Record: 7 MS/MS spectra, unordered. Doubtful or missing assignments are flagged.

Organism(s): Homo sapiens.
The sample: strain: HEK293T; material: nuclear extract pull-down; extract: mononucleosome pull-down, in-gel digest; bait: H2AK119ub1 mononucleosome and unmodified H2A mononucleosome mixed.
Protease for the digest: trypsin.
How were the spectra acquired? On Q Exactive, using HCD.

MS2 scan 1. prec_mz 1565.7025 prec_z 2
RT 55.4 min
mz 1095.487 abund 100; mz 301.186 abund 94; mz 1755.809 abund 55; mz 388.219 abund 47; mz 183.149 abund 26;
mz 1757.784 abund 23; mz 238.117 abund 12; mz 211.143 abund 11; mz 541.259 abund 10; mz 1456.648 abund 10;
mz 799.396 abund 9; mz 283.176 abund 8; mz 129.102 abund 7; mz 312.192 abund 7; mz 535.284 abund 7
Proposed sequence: ASPITNDGEDEFVPSDGLDKDEYTFSPGK
Estimated confidence: tentative
Peak assignments:
mz 1095.487 abund 100 = n/a; mz 301.186 abund 94 = y3; mz 1755.809 abund 55 = y16; mz 388.219 abund 47 = y4; mz 183.149 abund 26 = int(PI-CO);
mz 1757.784 abund 23 = n/a; mz 238.117 abund 12 = b3-H2O; mz 211.143 abund 11 = int(PI); mz 541.259 abund 10 = int(PITND); mz 1456.648 abund 10 = n/a;
mz 799.396 abund 9 = y7; mz 283.176 abund 8 = y3-H2O; mz 129.102 abund 7 = y1-H2O; mz 312.192 abund 7 = int(PIT); mz 535.284 abund 7 = y5

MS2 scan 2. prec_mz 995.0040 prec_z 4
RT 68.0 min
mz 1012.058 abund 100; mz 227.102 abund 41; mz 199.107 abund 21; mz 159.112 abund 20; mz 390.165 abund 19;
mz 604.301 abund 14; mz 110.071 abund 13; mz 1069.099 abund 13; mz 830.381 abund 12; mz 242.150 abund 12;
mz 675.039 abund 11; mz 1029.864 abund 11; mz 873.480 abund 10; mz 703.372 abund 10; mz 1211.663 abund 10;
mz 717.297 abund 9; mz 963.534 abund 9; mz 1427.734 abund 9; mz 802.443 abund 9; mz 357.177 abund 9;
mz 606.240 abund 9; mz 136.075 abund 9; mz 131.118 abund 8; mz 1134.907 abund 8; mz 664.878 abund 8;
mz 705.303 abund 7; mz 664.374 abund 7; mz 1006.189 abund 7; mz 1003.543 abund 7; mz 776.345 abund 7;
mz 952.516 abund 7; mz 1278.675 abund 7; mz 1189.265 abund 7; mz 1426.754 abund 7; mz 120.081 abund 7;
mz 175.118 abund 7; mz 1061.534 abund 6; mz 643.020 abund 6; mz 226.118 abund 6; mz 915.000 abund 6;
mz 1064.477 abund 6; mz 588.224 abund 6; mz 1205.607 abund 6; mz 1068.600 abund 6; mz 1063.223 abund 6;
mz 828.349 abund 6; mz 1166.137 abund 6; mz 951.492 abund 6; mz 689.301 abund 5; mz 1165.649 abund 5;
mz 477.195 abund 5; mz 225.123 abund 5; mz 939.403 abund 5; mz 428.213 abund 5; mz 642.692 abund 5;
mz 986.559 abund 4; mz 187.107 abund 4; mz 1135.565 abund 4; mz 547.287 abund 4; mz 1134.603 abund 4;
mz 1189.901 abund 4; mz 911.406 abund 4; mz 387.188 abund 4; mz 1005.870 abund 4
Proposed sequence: SVPEYSEVAYPDYFGHIPPPFKEPILERPYGVQR
Estimated confidence: fairly confident
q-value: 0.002; Organism: Homo sapiens
Peak assignments:
mz 1012.058 abund 100 = y17 2+; mz 227.102 abund 41 = n/a; mz 199.107 abund 21 = n/a; mz 159.112 abund 20 = a2; mz 390.165 abund 19 = int(PEY);
mz 604.301 abund 14 = n/a; mz 110.071 abund 13 = immonium H; mz 1069.099 abund 13 = y18 2+ isotope; mz 830.381 abund 12 = n/a; mz 242.150 abund 12 = n/a;
mz 675.039 abund 11 = y17 3+; mz 1029.864 abund 11 = n/a; mz 873.480 abund 10 = n/a; mz 703.372 abund 10 = n/a; mz 1211.663 abund 10 = n/a;
mz 717.297 abund 9 = int(PDYFGH); mz 963.534 abund 9 = y16 2+; mz 1427.734 abund 9 = n/a; mz 802.443 abund 9 = n/a; mz 357.177 abund 9 = n/a;
mz 606.240 abund 9 = int(PEYSE); mz 136.075 abund 9 = immonium Y; mz 131.118 abund 8 = n/a; mz 1134.907 abund 8 = n/a; mz 664.878 abund 8 = y11 2+ isotope;
mz 705.303 abund 7 = int(PEYSEV); mz 664.374 abund 7 = y11 2+; mz 1006.189 abund 7 = n/a; mz 1003.543 abund 7 = y17-NH3 2+; mz 776.345 abund 7 = n/a;
mz 952.516 abund 7 = n/a; mz 1278.675 abund 7 = n/a; mz 1189.265 abund 7 = n/a; mz 1426.754 abund 7 = y24 2+; mz 120.081 abund 7 = immonium F;
mz 175.118 abund 7 = y1; mz 1061.534 abund 6 = n/a; mz 643.020 abund 6 = y16 3+ isotope; mz 226.118 abund 6 = n/a; mz 915.000 abund 6 = y15 2+;
mz 1064.477 abund 6 = n/a; mz 588.224 abund 6 = n/a; mz 1205.607 abund 6 = n/a; mz 1068.600 abund 6 = y18 2+; mz 1063.223 abund 6 = n/a;
mz 828.349 abund 6 = n/a; mz 1166.137 abund 6 = n/a; mz 951.492 abund 6 = y24 3+; mz 689.301 abund 5 = n/a; mz 1165.649 abund 5 = y20 2+;
mz 477.195 abund 5 = int(PEYS); mz 225.123 abund 5 = n/a; mz 939.403 abund 5 = n/a; mz 428.213 abund 5 = n/a; mz 642.692 abund 5 = y16 3+;
mz 986.559 abund 4 = n/a; mz 187.107 abund 4 = b2; mz 1135.565 abund 4 = n/a; mz 547.287 abund 4 = n/a; mz 1134.603 abund 4 = n/a;
mz 1189.901 abund 4 = n/a; mz 911.406 abund 4 = n/a; mz 387.188 abund 4 = int(SEVA); mz 1005.870 abund 4 = y25 3+

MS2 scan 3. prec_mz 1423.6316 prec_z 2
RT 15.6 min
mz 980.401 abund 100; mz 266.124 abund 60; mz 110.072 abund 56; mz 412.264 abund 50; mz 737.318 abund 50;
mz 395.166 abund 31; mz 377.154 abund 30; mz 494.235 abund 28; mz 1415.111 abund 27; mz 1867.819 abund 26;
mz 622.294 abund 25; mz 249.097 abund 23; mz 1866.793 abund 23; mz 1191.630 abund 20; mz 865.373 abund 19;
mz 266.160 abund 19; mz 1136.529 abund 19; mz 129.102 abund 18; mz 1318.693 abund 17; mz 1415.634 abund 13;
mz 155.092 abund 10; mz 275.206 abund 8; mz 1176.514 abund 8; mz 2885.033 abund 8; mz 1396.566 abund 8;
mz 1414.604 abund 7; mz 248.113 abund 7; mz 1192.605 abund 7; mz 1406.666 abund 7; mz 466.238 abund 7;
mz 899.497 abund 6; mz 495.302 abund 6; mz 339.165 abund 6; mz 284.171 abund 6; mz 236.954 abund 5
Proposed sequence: HQEVQDQDPVFQGSDSSGYQSDHKK
Estimated confidence: fairly confident
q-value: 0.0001; Organism: Homo sapiens
Peak assignments:
mz 980.401 abund 100 = b8; mz 266.124 abund 60 = b2; mz 110.072 abund 56 = immonium H; mz 412.264 abund 50 = y3; mz 737.318 abund 50 = b6;
mz 395.166 abund 31 = b3; mz 377.154 abund 30 = b3-H2O; mz 494.235 abund 28 = b4; mz 1415.111 abund 27 = p-NH3 2+; mz 1867.819 abund 26 = n/a;
mz 622.294 abund 25 = b5; mz 249.097 abund 23 = b2-NH3; mz 1866.793 abund 23 = b17-H2O; mz 1191.630 abund 20 = n/a; mz 865.373 abund 19 = b7;
mz 266.160 abund 19 = int(HK); mz 1136.529 abund 19 = y10; mz 129.102 abund 18 = y1-H2O; mz 1318.693 abund 17 = n/a; mz 1415.634 abund 13 = n/a;
mz 155.092 abund 10 = n/a; mz 275.206 abund 8 = y2; mz 1176.514 abund 8 = b10; mz 2885.033 abund 8 = n/a; mz 1396.566 abund 8 = n/a;
mz 1414.604 abund 7 = n/a; mz 248.113 abund 7 = b2-H2O; mz 1192.605 abund 7 = n/a; mz 1406.666 abund 7 = n/a; mz 466.238 abund 7 = a4;
mz 899.497 abund 6 = n/a; mz 495.302 abund 6 = n/a; mz 339.165 abund 6 = n/a; mz 284.171 abund 6 = n/a; mz 236.954 abund 5 = n/a

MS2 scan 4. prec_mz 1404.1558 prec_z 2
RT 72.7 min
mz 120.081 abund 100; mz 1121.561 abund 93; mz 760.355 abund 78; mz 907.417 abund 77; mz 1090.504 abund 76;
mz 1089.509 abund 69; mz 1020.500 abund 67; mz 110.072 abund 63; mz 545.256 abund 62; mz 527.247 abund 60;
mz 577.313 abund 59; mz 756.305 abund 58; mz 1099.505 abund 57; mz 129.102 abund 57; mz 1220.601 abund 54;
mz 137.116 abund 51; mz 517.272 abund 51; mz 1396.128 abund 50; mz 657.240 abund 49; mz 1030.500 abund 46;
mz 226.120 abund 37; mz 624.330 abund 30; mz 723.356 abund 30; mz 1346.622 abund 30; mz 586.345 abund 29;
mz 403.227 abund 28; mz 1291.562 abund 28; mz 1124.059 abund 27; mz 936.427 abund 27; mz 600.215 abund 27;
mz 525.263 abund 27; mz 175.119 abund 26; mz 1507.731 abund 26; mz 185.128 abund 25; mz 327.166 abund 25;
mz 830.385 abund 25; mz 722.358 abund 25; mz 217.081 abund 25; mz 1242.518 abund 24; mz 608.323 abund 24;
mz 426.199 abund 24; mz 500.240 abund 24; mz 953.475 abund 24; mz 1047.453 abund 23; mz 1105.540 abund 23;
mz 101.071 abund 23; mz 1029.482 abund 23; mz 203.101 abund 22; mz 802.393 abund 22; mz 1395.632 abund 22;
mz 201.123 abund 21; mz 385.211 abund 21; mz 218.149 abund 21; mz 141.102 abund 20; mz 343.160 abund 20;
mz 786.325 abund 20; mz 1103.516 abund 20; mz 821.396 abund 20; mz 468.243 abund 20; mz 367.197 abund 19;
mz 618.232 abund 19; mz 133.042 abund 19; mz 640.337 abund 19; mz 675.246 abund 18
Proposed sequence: SGGC(+57.02)GAGAGVGGGNGALTWVTLFDQNNAAK
Estimated confidence: fairly confident
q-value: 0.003; Organism: Homo sapiens
Peak assignments:
mz 120.081 abund 100 = immonium F; mz 1121.561 abund 93 = y10; mz 760.355 abund 78 = y7; mz 907.417 abund 77 = y8; mz 1090.504 abund 76 = n/a;
mz 1089.509 abund 69 = n/a; mz 1020.500 abund 67 = y9; mz 110.072 abund 63 = n/a; mz 545.256 abund 62 = n/a; mz 527.247 abund 60 = n/a;
mz 577.313 abund 59 = n/a; mz 756.305 abund 58 = b10-H2O; mz 1099.505 abund 57 = n/a; mz 129.102 abund 57 = y1-H2O; mz 1220.601 abund 54 = y11;
mz 137.116 abund 51 = n/a; mz 517.272 abund 51 = y5; mz 1396.128 abund 50 = p-NH3 2+ isotope; mz 657.240 abund 49 = b9-H2O; mz 1030.500 abund 46 = n/a;
mz 226.120 abund 37 = n/a; mz 624.330 abund 30 = n/a; mz 723.356 abund 30 = n/a; mz 1346.622 abund 30 = n/a; mz 586.345 abund 29 = n/a;
mz 403.227 abund 28 = y4; mz 1291.562 abund 28 = n/a; mz 1124.059 abund 27 = n/a; mz 936.427 abund 27 = n/a; mz 600.215 abund 27 = b8-H2O;
mz 525.263 abund 27 = n/a; mz 175.119 abund 26 = n/a; mz 1507.731 abund 26 = y13; mz 185.128 abund 25 = n/a; mz 327.166 abund 25 = n/a;
mz 830.385 abund 25 = n/a; mz 722.358 abund 25 = n/a; mz 217.081 abund 25 = n/a; mz 1242.518 abund 24 = n/a; mz 608.323 abund 24 = n/a;
mz 426.199 abund 24 = n/a; mz 500.240 abund 24 = y5-NH3; mz 953.475 abund 24 = n/a; mz 1047.453 abund 23 = n/a; mz 1105.540 abund 23 = n/a;
mz 101.071 abund 23 = immonium Q; mz 1029.482 abund 23 = n/a; mz 203.101 abund 22 = n/a; mz 802.393 abund 22 = n/a; mz 1395.632 abund 22 = p-NH3 2+;
mz 201.123 abund 21 = y2-NH3; mz 385.211 abund 21 = n/a; mz 218.149 abund 21 = y2; mz 141.102 abund 20 = n/a; mz 343.160 abund 20 = n/a;
mz 786.325 abund 20 = n/a; mz 1103.516 abund 20 = n/a; mz 821.396 abund 20 = n/a; mz 468.243 abund 20 = n/a; mz 367.197 abund 19 = n/a;
mz 618.232 abund 19 = b8; mz 133.042 abund 19 = immonium C(cam); mz 640.337 abund 19 = n/a; mz 675.246 abund 18 = b9

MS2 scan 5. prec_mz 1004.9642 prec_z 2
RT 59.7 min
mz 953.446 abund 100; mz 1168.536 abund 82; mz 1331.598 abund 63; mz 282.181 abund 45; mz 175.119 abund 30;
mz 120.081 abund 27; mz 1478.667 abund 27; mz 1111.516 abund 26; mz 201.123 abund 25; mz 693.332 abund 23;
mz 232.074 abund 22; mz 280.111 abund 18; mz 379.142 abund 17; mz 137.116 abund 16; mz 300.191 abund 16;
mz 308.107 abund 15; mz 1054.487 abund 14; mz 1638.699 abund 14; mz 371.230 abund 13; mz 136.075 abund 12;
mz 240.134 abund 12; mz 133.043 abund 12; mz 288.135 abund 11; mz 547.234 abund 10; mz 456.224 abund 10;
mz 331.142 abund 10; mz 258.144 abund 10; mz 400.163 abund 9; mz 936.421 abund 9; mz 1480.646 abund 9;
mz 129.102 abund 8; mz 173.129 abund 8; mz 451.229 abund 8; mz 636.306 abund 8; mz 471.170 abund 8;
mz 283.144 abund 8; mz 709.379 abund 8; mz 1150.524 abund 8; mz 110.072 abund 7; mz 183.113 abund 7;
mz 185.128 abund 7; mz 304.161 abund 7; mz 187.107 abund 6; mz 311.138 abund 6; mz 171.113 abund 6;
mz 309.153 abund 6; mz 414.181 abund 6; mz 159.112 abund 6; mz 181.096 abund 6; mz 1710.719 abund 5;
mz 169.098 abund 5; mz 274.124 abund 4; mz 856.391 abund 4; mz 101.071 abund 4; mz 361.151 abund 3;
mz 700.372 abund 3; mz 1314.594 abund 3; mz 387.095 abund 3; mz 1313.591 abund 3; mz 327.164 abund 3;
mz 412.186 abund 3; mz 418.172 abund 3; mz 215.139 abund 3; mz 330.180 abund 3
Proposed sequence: LSVAC(+57.02)FYGGTPYGGQFER
Estimated confidence: confident
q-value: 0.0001; Organism: Homo sapiens
Peak assignments:
mz 953.446 abund 100 = y8; mz 1168.536 abund 82 = y11; mz 1331.598 abund 63 = y12; mz 282.181 abund 45 = b3-H2O; mz 175.119 abund 30 = y1;
mz 120.081 abund 27 = immonium F; mz 1478.667 abund 27 = y13; mz 1111.516 abund 26 = y10; mz 201.123 abund 25 = b2; mz 693.332 abund 23 = y6;
mz 232.074 abund 22 = int(AC(+57.02)); mz 280.111 abund 18 = int(C(+57.02)F-CO); mz 379.142 abund 17 = int(AC(+57.02)F); mz 137.116 abund 16 = n/a; mz 300.191 abund 16 = b3;
mz 308.107 abund 15 = int(C(+57.02)F); mz 1054.487 abund 14 = y9; mz 1638.699 abund 14 = y14; mz 371.230 abund 13 = b4; mz 136.075 abund 12 = immonium Y;
mz 240.134 abund 12 = int(SVA-H2O); mz 133.043 abund 12 = immonium C(cam); mz 288.135 abund 11 = n/a; mz 547.234 abund 10 = n/a; mz 456.224 abund 10 = n/a;
mz 331.142 abund 10 = int(VAC(+57.02)); mz 258.144 abund 10 = int(SVA); mz 400.163 abund 9 = n/a; mz 936.421 abund 9 = y8-NH3; mz 1480.646 abund 9 = n/a;
mz 129.102 abund 8 = n/a; mz 173.129 abund 8 = a2; mz 451.229 abund 8 = y3; mz 636.306 abund 8 = y5; mz 471.170 abund 8 = int(C(+57.02)FY);
mz 283.144 abund 8 = int(FY-CO); mz 709.379 abund 8 = n/a; mz 1150.524 abund 8 = y11-H2O; mz 110.072 abund 7 = n/a; mz 183.113 abund 7 = b2-H2O;
mz 185.128 abund 7 = n/a; mz 304.161 abund 7 = y2; mz 187.107 abund 6 = int(SV); mz 311.138 abund 6 = int(FY); mz 171.113 abund 6 = int(VA);
mz 309.153 abund 6 = n/a; mz 414.181 abund 6 = n/a; mz 159.112 abund 6 = int(SV-CO); mz 181.096 abund 6 = n/a; mz 1710.719 abund 5 = n/a;
mz 169.098 abund 5 = int(SV-H2O); mz 274.124 abund 4 = n/a; mz 856.391 abund 4 = y7; mz 101.071 abund 4 = immonium Q; mz 361.151 abund 3 = n/a;
mz 700.372 abund 3 = n/a; mz 1314.594 abund 3 = y12-H2O isotope; mz 387.095 abund 3 = n/a; mz 1313.591 abund 3 = y12-H2O; mz 327.164 abund 3 = n/a;
mz 412.186 abund 3 = n/a; mz 418.172 abund 3 = int(SVAC(+57.02)); mz 215.139 abund 3 = n/a; mz 330.180 abund 3 = n/a

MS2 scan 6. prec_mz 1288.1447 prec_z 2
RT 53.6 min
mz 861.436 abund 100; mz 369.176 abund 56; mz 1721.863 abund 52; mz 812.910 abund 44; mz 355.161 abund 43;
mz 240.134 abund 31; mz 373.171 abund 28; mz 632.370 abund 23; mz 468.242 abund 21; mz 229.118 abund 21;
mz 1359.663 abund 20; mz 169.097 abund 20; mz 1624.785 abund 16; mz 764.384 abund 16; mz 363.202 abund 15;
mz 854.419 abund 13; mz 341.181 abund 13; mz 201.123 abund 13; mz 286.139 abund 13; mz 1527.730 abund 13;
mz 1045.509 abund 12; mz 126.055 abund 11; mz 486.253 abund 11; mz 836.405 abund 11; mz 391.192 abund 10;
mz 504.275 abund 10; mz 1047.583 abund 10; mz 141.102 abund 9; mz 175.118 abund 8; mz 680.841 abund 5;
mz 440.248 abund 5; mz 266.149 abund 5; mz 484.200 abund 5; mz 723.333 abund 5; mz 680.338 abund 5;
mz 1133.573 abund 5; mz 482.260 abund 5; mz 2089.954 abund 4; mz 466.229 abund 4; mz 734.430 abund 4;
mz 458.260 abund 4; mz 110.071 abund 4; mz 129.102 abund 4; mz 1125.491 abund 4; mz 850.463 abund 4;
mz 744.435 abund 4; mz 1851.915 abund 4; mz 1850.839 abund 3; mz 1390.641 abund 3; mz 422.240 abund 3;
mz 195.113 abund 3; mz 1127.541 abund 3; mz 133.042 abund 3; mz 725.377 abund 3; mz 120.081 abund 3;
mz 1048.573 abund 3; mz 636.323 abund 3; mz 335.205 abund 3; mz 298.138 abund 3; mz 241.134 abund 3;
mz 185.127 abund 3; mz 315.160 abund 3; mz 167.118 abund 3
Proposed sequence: DLGSLPAAEPPPAPESGLEDKLSER
Estimated confidence: confident
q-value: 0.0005; Organism: Homo sapiens
Peak assignments:
mz 861.436 abund 100 = y16 2+; mz 369.176 abund 56 = int(PAAE); mz 1721.863 abund 52 = y16; mz 812.910 abund 44 = y15 2+; mz 355.161 abund 43 = b4-H2O;
mz 240.134 abund 31 = int(PAA); mz 373.171 abund 28 = b4; mz 632.370 abund 23 = y5; mz 468.242 abund 21 = b5-H2O; mz 229.118 abund 21 = b2;
mz 1359.663 abund 20 = y12; mz 169.097 abund 20 = int(PA); mz 1624.785 abund 16 = n/a; mz 764.384 abund 16 = y14 2+; mz 363.202 abund 15 = int(PPPA);
mz 854.419 abund 13 = b9; mz 341.181 abund 13 = n/a; mz 201.123 abund 13 = a2; mz 286.139 abund 13 = b3; mz 1527.730 abund 13 = n/a;
mz 1045.509 abund 12 = y20 2+; mz 126.055 abund 11 = n/a; mz 486.253 abund 11 = b5; mz 836.405 abund 11 = b9-H2O; mz 391.192 abund 10 = y3;
mz 504.275 abund 10 = y4; mz 1047.583 abund 10 = n/a; mz 141.102 abund 9 = int(PA-CO); mz 175.118 abund 8 = y1; mz 680.841 abund 5 = y12 2+ isotope;
mz 440.248 abund 5 = n/a; mz 266.149 abund 5 = int(PPA); mz 484.200 abund 5 = n/a; mz 723.333 abund 5 = n/a; mz 680.338 abund 5 = y12 2+;
mz 1133.573 abund 5 = y10; mz 482.260 abund 5 = n/a; mz 2089.954 abund 4 = n/a; mz 466.229 abund 4 = int(PAAEP); mz 734.430 abund 4 = n/a;
mz 458.260 abund 4 = a5; mz 110.071 abund 4 = n/a; mz 129.102 abund 4 = n/a; mz 1125.491 abund 4 = n/a; mz 850.463 abund 4 = n/a;
mz 744.435 abund 4 = n/a; mz 1851.915 abund 4 = n/a; mz 1850.839 abund 3 = n/a; mz 1390.641 abund 3 = n/a; mz 422.240 abund 3 = n/a;
mz 195.113 abund 3 = int(PP); mz 1127.541 abund 3 = n/a; mz 133.042 abund 3 = n/a; mz 725.377 abund 3 = b8; mz 120.081 abund 3 = n/a;
mz 1048.573 abund 3 = n/a; mz 636.323 abund 3 = n/a; mz 335.205 abund 3 = n/a; mz 298.138 abund 3 = int(AEP); mz 241.134 abund 3 = n/a;
mz 185.127 abund 3 = n/a; mz 315.160 abund 3 = n/a; mz 167.118 abund 3 = int(PP-CO)

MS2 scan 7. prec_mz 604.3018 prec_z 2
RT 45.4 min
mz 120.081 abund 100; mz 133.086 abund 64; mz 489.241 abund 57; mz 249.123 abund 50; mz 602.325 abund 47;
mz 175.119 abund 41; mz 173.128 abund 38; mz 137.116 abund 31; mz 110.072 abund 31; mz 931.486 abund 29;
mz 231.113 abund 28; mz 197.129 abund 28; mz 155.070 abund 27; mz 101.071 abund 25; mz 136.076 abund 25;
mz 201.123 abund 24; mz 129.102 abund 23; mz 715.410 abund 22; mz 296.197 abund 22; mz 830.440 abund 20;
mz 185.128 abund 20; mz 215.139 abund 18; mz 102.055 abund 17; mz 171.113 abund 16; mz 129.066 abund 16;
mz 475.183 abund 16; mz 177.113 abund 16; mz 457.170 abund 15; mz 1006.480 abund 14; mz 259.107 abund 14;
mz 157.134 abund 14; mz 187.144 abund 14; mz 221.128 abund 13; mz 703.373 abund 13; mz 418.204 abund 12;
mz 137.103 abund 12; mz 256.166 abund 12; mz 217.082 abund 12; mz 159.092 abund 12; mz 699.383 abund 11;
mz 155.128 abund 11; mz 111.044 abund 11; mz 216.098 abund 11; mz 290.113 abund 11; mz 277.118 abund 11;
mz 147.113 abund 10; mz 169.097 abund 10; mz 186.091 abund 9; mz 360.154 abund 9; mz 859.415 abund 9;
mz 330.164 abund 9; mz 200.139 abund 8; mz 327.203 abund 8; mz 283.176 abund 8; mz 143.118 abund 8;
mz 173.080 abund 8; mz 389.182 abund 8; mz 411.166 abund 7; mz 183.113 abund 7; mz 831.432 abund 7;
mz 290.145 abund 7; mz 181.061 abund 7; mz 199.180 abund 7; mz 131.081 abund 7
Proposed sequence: EFTDLLAQDR
Estimated confidence: confident
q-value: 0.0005
Peak assignments:
mz 120.081 abund 100 = immonium F; mz 133.086 abund 64 = n/a; mz 489.241 abund 57 = y4; mz 249.123 abund 50 = a2; mz 602.325 abund 47 = y5;
mz 175.119 abund 41 = y1; mz 173.128 abund 38 = n/a; mz 137.116 abund 31 = n/a; mz 110.072 abund 31 = n/a; mz 931.486 abund 29 = y8;
mz 231.113 abund 28 = n/a; mz 197.129 abund 28 = n/a; mz 155.070 abund 27 = n/a; mz 101.071 abund 25 = immonium Q; mz 136.076 abund 25 = n/a;
mz 201.123 abund 24 = n/a; mz 129.102 abund 23 = n/a; mz 715.410 abund 22 = y6; mz 296.197 abund 22 = n/a; mz 830.440 abund 20 = y7;
mz 185.128 abund 20 = n/a; mz 215.139 abund 18 = n/a; mz 102.055 abund 17 = a1; mz 171.113 abund 16 = n/a; mz 129.066 abund 16 = n/a;
mz 475.183 abund 16 = b4-H2O; mz 177.113 abund 16 = n/a; mz 457.170 abund 15 = n/a; mz 1006.480 abund 14 = n/a; mz 259.107 abund 14 = b2-H2O;
mz 157.134 abund 14 = n/a; mz 187.144 abund 14 = n/a; mz 221.128 abund 13 = n/a; mz 703.373 abund 13 = n/a; mz 418.204 abund 12 = y3;
mz 137.103 abund 12 = n/a; mz 256.166 abund 12 = n/a; mz 217.082 abund 12 = n/a; mz 159.092 abund 12 = n/a; mz 699.383 abund 11 = n/a;
mz 155.128 abund 11 = n/a; mz 111.044 abund 11 = n/a; mz 216.098 abund 11 = n/a; mz 290.113 abund 11 = n/a; mz 277.118 abund 11 = b2;
mz 147.113 abund 10 = n/a; mz 169.097 abund 10 = n/a; mz 186.091 abund 9 = n/a; mz 360.154 abund 9 = b3-H2O; mz 859.415 abund 9 = n/a;
mz 330.164 abund 9 = int(TDL); mz 200.139 abund 8 = n/a; mz 327.203 abund 8 = n/a; mz 283.176 abund 8 = n/a; mz 143.118 abund 8 = n/a;
mz 173.080 abund 8 = n/a; mz 389.182 abund 8 = n/a; mz 411.166 abund 7 = n/a; mz 183.113 abund 7 = n/a; mz 831.432 abund 7 = n/a;
mz 290.145 abund 7 = y2; mz 181.061 abund 7 = n/a; mz 199.180 abund 7 = n/a; mz 131.081 abund 7 = n/a